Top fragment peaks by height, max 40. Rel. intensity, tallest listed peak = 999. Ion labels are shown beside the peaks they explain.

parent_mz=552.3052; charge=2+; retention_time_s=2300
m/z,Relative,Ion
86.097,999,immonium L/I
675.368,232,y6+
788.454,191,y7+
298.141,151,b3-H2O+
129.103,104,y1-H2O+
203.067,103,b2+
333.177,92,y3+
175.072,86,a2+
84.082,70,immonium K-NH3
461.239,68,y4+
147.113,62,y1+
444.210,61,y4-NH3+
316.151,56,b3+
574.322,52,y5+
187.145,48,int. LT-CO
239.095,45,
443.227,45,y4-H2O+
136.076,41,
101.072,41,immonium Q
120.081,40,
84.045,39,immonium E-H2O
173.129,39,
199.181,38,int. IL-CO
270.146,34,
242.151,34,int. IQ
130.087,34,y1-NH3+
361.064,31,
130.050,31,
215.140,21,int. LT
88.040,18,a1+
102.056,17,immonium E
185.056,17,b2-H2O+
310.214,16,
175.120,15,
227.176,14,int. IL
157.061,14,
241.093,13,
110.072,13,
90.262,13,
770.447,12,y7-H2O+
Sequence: DSILTIQGEK (0.99)
Formula: C47H82N12O18; Error: +8.0 ppm; Share of listed intensity explained: 89%; Order taken from the database: D1-S2, G8-E9

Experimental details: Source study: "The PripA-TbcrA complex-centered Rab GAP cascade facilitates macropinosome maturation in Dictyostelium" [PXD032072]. Taxon: Dictyostelium discoideum. Proteolytic enzyme: trypsin. Instrument: Q Exactive; fragmentation: HCD.